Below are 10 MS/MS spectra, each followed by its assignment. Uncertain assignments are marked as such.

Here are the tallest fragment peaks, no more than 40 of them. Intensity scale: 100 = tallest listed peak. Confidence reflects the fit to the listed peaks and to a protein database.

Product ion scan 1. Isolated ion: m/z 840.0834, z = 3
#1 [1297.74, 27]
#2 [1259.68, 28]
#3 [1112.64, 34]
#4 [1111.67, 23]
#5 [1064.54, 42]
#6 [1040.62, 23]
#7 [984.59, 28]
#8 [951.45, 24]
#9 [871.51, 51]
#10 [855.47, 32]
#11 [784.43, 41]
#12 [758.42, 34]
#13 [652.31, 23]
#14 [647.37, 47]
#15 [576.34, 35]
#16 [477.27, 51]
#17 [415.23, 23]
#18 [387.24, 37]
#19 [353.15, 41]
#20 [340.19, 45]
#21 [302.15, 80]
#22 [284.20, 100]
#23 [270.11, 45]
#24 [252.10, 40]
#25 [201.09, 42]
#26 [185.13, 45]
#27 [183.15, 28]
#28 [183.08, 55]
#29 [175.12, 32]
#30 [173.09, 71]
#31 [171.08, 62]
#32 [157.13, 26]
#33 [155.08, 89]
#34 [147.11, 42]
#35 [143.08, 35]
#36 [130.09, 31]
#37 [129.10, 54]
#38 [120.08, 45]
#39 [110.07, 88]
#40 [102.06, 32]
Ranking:
* EASTPGFIMGHEFTGVAHAVGSSVK isolated at M+2, 90%
Modified residues: none | Theoretical neutral mass: 2515.2166 Da | Bonds covered: 9 of 24 | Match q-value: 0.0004 | From protein: S-(Hydroxymethyl)glutathione dehydrogenase (NCU00028, U9WGL1) | Protein positions: 57-81 | Species: Neurospora crassa | Order taken from the database: E1-A2, S3-T4, P5-E12, F13-V16, G21-V24
Ions assigned: 147.11 [y1] | 477.27 [y5] | 576.34 [y6] | 647.37 [y7] | 784.43 [y8] | 855.47 [y9] | 1259.68 [y13] | 1064.54 [y21^2] | 201.09 [b2] | 129.10 [y1-H2O] | 130.09 [y1-NH3] | 183.08 [b2-H2O] | 270.11 [b3-H2O] | 102.06 [a1] | 173.09 [a2] | 155.08 [int. PG] | 302.15 [int. PGF] | 415.23 [int. PGFI] | 110.07 [immonium H] | 120.08 [immonium F]

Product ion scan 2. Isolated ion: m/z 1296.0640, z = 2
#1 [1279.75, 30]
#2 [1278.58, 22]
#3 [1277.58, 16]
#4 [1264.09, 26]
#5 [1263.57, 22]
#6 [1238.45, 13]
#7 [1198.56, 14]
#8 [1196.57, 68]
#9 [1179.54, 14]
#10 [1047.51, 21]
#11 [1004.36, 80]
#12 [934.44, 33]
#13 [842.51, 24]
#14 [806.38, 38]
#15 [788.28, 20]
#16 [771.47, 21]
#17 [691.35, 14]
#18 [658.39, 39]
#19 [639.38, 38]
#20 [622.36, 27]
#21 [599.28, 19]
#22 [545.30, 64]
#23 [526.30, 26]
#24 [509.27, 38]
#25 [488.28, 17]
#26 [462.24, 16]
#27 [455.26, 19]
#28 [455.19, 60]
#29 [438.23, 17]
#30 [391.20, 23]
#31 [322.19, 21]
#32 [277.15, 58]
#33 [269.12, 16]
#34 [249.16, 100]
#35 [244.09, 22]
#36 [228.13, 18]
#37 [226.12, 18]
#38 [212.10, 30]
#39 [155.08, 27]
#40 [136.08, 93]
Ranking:
* YLNPGAGGDSMDTDPHGGLTQDQIM isolated at M+1, 55%
* YLN(deam)PGAGGDSMDTDPHGGLTQDQIM, 5%
A deamidated peptide is hard to tell from a heavier isotope of the unmodified one.
Ions assigned, assuming the first: 1196.57 [y11] | 277.15 [b2] | 391.20 [b3] | 1179.54 [y11-NH3] | 599.28 [b6-NH3] | 249.16 [a2] | 226.12 [int. PGA] | 228.13 [int. GGL] | 269.12 [int. NPG] | 455.19 [int. PGAGGD] | 136.08 [immonium Y]

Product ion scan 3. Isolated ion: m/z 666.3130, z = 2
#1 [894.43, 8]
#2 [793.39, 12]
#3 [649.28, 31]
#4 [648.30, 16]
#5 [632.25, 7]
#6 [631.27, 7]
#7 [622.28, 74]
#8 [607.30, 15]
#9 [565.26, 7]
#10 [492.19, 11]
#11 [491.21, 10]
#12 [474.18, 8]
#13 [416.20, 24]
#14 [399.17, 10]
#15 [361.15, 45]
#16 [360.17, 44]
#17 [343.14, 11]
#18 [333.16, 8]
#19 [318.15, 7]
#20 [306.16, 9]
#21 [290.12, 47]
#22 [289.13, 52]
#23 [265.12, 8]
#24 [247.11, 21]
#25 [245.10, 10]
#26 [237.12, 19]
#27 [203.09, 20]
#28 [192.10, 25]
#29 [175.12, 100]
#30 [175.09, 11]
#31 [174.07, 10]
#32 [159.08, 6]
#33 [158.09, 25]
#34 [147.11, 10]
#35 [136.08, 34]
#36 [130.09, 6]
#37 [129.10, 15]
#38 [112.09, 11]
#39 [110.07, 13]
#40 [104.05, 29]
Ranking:
* YTATTWGSQTSK isolated at M+1, 90%
Modified residues: none | Theoretical neutral mass: 1329.6201 Da | Bonds covered: 5 of 11 | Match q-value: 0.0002 | From protein: Uncharacterized protein (NCU05219, V5IP34) | Protein positions: 733-744 | Species: Neurospora crassa | Order taken from the database: Y1-T2, A3-T4, G7-S11
Ions assigned: 147.11 [y1] | 607.30 [y6] | 793.39 [y7] | 894.43 [y8] | 265.12 [b2] | 129.10 [y1-H2O] | 130.09 [y1-NH3] | 247.11 [b2-H2O] | 318.15 [b3-H2O] | 237.12 [a2] | 136.08 [immonium Y]

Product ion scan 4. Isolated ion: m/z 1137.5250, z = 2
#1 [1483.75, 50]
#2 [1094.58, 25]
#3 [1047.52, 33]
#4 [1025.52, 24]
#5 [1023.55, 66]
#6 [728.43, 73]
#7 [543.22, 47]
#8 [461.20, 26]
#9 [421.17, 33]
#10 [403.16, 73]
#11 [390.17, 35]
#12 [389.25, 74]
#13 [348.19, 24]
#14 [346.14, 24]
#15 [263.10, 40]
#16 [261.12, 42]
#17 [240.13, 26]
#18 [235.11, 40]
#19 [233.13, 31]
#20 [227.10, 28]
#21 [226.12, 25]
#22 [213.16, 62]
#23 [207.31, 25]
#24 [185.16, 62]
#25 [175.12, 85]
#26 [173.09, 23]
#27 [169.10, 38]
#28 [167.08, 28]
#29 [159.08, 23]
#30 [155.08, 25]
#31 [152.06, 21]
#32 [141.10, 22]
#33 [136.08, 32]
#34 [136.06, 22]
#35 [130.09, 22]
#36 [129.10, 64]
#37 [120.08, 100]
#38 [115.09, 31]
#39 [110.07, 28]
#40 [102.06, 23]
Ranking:
* DFTGISAPYEAPES(ph)PEITIR isolated at M+1, 90%
Modified residues: phosphorylation on S14 | Theoretical neutral mass: 2272.0301 Da | Bonds covered: 5 of 19 | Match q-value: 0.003 | From protein: Adenylyl-sulfate kinase (NCU09896, Q7S203) | Protein positions: 162-181 | Species: Neurospora crassa | Order taken from the database: D1-F2, T3-G4, I5-S14, P15-I17, T18-I19
Ions assigned: 175.12 [y1] | 389.25 [y3] | 728.43 [y6] | 263.10 [b2] | 421.17 [b4] | 1023.55 [y9-H3PO4] | 1094.58 [y10-H3PO4] | 1483.75 [y13-H3PO4] | 346.14 [b3-H2O] | 403.16 [b4-H2O] | 235.11 [a2] | 141.10 [int. AP-CO] | 159.08 [int. TG] | 169.10 [int. AP] | 227.10 [int. PE] | 233.13 [int. PY-CO] | 261.12 [int. PY] | 390.17 [int. PYE] | 461.20 [int. APYE] | 102.06 [immonium E] | 120.08 [immonium F] | 136.08 [immonium Y]

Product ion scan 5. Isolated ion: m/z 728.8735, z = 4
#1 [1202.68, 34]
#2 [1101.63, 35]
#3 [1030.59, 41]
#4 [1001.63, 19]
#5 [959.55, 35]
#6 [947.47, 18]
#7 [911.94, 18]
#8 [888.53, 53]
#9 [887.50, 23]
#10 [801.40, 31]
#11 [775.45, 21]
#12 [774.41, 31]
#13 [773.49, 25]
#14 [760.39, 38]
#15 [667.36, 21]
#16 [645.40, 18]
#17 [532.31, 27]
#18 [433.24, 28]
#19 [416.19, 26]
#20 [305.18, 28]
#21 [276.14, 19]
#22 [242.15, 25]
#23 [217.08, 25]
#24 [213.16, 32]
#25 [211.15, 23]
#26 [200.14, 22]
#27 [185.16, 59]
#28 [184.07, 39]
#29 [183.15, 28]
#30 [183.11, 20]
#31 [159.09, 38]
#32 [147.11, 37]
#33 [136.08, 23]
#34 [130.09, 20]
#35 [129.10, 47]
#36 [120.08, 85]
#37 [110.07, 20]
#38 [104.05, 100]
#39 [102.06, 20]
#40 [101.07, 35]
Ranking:
* VLQSAFGALMASSEADMTAAADKLVQSAK isolated at M+1, 99%
Modified residues: none | Theoretical neutral mass: 2910.4467 Da | Bonds covered: 18 of 28 | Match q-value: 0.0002 | From protein: Mannose-6-phosphate isomerase (103E1.170, Q870Y1) | Protein positions: 200-228 | Species: Neurospora crassa | Order taken from the database: V1-L2, Q3-A8, S12-E14, A15-D16, S27-A28
Ions assigned: 147.11 [y1] | 305.18 [y3] | 433.24 [y4] | 532.31 [y5] | 645.40 [y6] | 773.49 [y7] | 888.53 [y8] | 959.55 [y9] | 1030.59 [y10] | 1101.63 [y11] | 1202.68 [y12] | 667.36 [y13^2] | 760.39 [y15^2] | 911.94 [y18^2] | 947.47 [y19^2] | 213.16 [b2] | 774.41 [b8] | 887.50 [b9] | 129.10 [y1-H2O] | 130.09 [y1-NH3] | 200.14 [y2-H2O] | 185.16 [a2] | 217.08 [int. SE] | 242.15 [int. LQ] | 276.14 [int. AFG] | 101.07 [immonium Q] | 102.06 [immonium E] | 104.05 [immonium M] | 120.08 [immonium F]

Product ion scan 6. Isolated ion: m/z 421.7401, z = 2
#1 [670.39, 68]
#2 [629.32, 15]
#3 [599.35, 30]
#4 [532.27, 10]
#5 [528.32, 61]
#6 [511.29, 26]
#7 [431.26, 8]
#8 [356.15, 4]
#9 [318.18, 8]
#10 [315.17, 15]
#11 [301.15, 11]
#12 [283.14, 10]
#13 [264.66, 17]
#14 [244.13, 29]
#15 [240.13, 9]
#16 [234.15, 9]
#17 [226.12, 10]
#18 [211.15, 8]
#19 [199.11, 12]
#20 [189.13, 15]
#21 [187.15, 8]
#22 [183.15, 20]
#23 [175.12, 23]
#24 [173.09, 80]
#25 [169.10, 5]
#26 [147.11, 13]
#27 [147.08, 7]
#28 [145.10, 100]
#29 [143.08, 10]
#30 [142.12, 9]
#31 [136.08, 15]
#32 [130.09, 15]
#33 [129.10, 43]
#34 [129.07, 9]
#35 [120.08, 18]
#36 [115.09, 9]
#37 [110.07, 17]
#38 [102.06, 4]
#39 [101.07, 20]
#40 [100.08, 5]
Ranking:
* TAAAPIE(me)R, 85%
* TAAAPIER(me), 5%
The peaks do not settle the modification site.
Modified residues: methylation on E7 | Theoretical neutral mass: 841.4658 Da | Bonds covered: 6 of 7 | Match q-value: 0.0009 | From protein: ADP,ATP carrier protein (aac, P02723) | Protein positions: 29-36 | Species: Neurospora crassa | Order taken from the database: T1-A2
Ions assigned, assuming the first: 175.12 [y1] | 318.18 [y2] | 431.26 [y3] | 528.32 [y4] | 264.66 [y4^2] | 599.35 [y5] | 670.39 [y6] | 173.09 [b2] | 244.13 [b3] | 315.17 [b4] | 301.15 [y2-NH3] | 511.29 [y4-NH3] | 226.12 [b3-H2O] | 145.10 [a2] | 115.09 [int. AA-CO] | 143.08 [int. AA] | 169.10 [int. AP] | 183.15 [int. PI-CO] | 211.15 [int. PI] | 240.13 [int. AAP]

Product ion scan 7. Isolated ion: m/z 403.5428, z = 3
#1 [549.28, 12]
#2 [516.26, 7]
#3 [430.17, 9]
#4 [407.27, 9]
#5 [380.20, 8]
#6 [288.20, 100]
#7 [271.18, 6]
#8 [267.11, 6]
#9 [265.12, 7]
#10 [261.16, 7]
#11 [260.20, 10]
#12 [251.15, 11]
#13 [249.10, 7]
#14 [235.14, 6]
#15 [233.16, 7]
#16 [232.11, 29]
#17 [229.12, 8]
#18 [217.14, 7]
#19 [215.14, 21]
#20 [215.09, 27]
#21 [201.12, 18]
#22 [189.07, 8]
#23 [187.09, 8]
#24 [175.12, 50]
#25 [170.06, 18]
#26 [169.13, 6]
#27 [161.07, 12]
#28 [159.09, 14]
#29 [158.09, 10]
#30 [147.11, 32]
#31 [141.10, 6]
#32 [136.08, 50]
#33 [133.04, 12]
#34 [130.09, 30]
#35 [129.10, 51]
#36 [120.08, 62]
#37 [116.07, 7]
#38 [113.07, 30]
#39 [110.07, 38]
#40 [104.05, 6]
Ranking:
* C(cam)VYEHLFLK, 45%
Ions assigned: 147.11 [y1] | 260.20 [y2] | 407.27 [y3] | 129.10 [y1-H2O] | 130.09 [y1-NH3] | 133.04 [a1] | 232.11 [a2] | 430.17 [int. YEH] | 110.07 [immonium H] | 120.08 [immonium F] | 136.08 [immonium Y]

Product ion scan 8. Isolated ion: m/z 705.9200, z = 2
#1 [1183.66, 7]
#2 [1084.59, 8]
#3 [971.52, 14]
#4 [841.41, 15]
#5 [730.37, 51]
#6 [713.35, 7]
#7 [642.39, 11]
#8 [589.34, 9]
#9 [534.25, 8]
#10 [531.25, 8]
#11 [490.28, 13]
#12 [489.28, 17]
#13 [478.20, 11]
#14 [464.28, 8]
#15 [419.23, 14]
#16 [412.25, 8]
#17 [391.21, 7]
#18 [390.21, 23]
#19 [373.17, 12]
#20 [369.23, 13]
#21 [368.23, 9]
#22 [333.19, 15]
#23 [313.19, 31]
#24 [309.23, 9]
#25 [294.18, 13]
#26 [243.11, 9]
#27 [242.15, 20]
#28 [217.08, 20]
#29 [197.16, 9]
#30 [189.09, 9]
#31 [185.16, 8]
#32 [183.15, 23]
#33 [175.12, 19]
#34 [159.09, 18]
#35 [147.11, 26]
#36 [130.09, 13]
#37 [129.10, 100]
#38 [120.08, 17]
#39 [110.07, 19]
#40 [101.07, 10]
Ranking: no peptide assigned

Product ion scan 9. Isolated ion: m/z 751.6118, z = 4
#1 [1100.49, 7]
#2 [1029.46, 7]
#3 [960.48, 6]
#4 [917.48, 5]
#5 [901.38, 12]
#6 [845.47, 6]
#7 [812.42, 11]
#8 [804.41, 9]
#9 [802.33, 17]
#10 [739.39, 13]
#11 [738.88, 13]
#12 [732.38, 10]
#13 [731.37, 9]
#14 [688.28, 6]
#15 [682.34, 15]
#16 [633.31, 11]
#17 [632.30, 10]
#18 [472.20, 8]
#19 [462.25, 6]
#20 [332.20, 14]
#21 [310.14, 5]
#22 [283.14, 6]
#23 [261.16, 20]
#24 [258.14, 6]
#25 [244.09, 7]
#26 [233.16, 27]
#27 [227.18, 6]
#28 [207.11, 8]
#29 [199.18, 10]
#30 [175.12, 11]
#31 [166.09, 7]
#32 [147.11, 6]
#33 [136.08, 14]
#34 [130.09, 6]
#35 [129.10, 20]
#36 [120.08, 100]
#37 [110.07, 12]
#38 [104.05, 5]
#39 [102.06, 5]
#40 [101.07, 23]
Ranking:
* FSQLGRPPHDVELFMFAQVNSEHC(cam)R isolated at M+2, 90%
Modified residues: carbamidomethylation on C24 | Theoretical neutral mass: 3000.4123 Da | Bonds covered: 10 of 24 | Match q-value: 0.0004 | From protein: Phosphoribosylformylglycinamidine synthase (NCU08685, Q7S8V0) | Protein positions: 201-225 | Species: Neurospora crassa | Order taken from the database: F1-E12, M15-F16, S21-E22, H23-C24
Ions assigned: 175.12 [y1] | 472.20 [y3] | 688.28 [y5] | 802.33 [y6] | 901.38 [y7] | 1029.46 [y8] | 1100.49 [y9] | 682.34 [b12^2] | 738.88 [b13^2] | 812.42 [b14^2] | 207.11 [a2] | 233.16 [int. LF-CO] | 261.16 [int. LF] | 101.07 [immonium Q] | 102.06 [immonium E] | 104.05 [immonium M] | 110.07 [immonium H] | 120.08 [immonium F] | 739.39 [b13^2 13C]

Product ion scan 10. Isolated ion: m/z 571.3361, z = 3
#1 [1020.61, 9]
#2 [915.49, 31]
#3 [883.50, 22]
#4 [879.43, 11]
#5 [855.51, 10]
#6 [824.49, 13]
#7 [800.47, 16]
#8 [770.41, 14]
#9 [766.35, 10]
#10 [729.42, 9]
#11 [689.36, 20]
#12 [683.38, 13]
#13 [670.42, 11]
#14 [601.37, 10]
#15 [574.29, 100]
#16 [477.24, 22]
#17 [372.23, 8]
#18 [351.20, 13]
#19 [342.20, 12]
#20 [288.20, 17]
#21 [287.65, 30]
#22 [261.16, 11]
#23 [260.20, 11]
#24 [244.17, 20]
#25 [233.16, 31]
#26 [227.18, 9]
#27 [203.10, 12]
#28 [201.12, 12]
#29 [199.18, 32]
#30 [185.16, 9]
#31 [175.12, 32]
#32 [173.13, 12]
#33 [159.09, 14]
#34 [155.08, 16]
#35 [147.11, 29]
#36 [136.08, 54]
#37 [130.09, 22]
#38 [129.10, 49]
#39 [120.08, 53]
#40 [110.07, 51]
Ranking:
* KLEVLSPGLTVPGASSR isolated at M+1, 90%
Modified residues: none | Theoretical neutral mass: 1709.9676 Da | Bonds covered: 5 of 16 | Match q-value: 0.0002 | From protein: alpha-1,3-glucan synthase (NCU08132, Q7S4J9) | Protein positions: 1659-1675 | Species: Neurospora crassa | Order taken from the database: K1-S6, P7-G8, L9-V11, G13-S16
Ions assigned: 175.12 [y1] | 477.24 [y5] | 574.29 [y6] | 287.65 [y6^2] | 670.42 [b6] | 824.49 [b8] | 1020.61 [b10-H2O] | 342.20 [int. LEV]

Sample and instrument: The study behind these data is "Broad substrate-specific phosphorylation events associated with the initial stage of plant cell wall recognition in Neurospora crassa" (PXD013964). Organism of origin: Neurospora crassa. Enzyme used for proteolysis: trypsin. The instrument used was Q Exactive.